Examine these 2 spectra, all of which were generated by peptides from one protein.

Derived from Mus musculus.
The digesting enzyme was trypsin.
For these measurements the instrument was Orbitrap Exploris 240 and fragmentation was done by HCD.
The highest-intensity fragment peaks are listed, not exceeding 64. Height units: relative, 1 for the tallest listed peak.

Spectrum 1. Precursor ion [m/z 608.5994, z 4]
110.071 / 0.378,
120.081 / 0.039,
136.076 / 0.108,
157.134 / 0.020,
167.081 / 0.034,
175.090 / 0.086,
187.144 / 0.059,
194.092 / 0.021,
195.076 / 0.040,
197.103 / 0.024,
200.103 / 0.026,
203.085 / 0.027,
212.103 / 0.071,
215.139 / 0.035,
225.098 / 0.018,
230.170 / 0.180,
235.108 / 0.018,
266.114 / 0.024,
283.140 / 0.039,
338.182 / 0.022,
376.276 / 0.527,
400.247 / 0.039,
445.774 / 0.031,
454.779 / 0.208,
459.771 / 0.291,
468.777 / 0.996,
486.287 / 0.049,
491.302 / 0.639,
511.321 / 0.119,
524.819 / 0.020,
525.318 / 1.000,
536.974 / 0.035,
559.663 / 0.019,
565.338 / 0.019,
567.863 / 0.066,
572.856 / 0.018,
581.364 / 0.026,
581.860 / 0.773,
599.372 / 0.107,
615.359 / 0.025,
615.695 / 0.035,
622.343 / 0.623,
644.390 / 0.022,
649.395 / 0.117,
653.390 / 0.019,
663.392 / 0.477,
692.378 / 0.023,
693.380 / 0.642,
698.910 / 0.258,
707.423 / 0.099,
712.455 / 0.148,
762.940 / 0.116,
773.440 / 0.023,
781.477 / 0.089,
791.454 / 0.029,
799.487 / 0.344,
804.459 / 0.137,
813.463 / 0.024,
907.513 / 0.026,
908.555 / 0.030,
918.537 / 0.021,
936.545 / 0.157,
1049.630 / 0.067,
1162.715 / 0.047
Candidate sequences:
1) (+229.16)-AQGLISHIIYAQTLAMDK(+229.16) 99%
Ion assignments:
| m/z | ion |
|---|---|
| 110.071 | imm H |
| 136.076 | imm Y |
| 175.090 | internal AM-CO |
| 187.144 | internal TL-CO |
| 197.103 | internal SH-CO |
| 200.103 | internal AQ |
| 203.085 | internal AM |
| 215.139 | internal TL |
| 225.098 | internal SH |
| 230.170 | tag ion |
| 235.108 | internal YA |
| 338.182 | internal ISH |
| 376.276 | y1 |
| 459.771 | b7-H2O 2+ |
| 468.777 | b7 2+ |
| 486.287 | b3 |
| 491.302 | y2 |
| 525.318 | b8 2+ |
| 572.856 | b9-H2O 2+ |
| 581.364 | b4-H2O |
| 581.860 | b9 2+ |
| 599.372 | b4 |
| 622.343 | y3 |
| 663.392 | b10 2+ |
| 693.380 | y4 |
| 698.910 | b11 2+ |
| 712.455 | b5 |
| 762.940 | b12 2+ |
| 781.477 | b6-H2O |
| 799.487 | b6 |
| 804.459 | b13-H2O 2+ |
| 813.463 | b13 2+ |
| 907.513 | y6 |
| 908.555 | a7 |
| 918.537 | b7-H2O |
| 936.545 | b7 |
| 1049.630 | b8 |
| 1162.715 | b9 |

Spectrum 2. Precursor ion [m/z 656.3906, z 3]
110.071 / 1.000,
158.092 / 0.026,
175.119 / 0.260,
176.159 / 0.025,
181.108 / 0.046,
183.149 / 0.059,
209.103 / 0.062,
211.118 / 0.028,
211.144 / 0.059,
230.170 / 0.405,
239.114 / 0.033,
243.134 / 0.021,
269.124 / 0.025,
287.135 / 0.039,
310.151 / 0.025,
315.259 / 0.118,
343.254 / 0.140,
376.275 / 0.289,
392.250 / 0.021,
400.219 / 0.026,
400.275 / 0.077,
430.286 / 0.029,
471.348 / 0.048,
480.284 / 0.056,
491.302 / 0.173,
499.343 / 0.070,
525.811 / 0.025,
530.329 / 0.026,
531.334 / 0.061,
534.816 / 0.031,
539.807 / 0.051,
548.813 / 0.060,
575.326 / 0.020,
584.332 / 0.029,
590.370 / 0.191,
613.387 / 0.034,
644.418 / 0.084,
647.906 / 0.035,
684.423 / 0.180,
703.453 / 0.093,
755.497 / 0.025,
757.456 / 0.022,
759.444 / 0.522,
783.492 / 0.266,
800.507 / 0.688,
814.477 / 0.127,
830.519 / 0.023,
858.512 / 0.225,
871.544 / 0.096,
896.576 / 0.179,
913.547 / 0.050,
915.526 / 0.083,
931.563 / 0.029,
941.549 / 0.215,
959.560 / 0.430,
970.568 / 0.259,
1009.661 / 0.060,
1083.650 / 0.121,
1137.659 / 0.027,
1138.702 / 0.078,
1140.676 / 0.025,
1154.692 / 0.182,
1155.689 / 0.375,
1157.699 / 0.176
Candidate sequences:
1) (+229.16)-LSTLDVTHAPLVDK(+229.16) 99%
Ion assignments:
| m/z | ion |
|---|---|
| 110.071 | imm H |
| 181.108 | internal HA-CO |
| 183.149 | internal PL-CO |
| 209.103 | internal HA |
| 211.118 | internal TH-CO |
| 211.144 | internal PL |
| 230.170 | tag ion |
| 239.114 | internal TH |
| 310.151 | internal THA |
| 315.259 | a1 |
| 343.254 | b1 |
| 376.275 | y1 |
| 430.286 | b2 |
| 491.302 | y2 |
| 531.334 | b3 |
| 539.807 | b8-H2O 2+ |
| 548.813 | b8 2+ |
| 575.326 | b9-H2O 2+ |
| 584.332 | b9 2+ |
| 590.370 | y3 |
| 644.418 | b4 |
| 703.453 | y4 |
| 759.444 | b5 |
| 800.507 | y5 |
| 830.519 | a6 |
| 858.512 | b6 |
| 871.544 | y6 |
| 931.563 | a7 |
| 941.549 | b7-H2O |
| 959.560 | b7 |
Another precursor seems to contribute: (+229.16)-LGVGGAVLLER, charge 2, m/z 656.91; its peaks: y1 175.119, b2 400.275, b3 499.343, y4 530.329, b5 613.387, b6 684.423, y7 757.456, b7 783.492, y8 814.477, b8 896.576, y9 913.547, y10 970.568, b9 1009.661, b10 1138.702

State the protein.
Glycine N-acyltransferase-like protein (Gm4952, Q5FW57).

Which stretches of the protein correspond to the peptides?
LSTLDVTHAPLVDK (170-183), AQGLISHIIYAQTLAMDK (239-256).

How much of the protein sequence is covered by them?
Sequence coverage: 32/296 residues, 11%.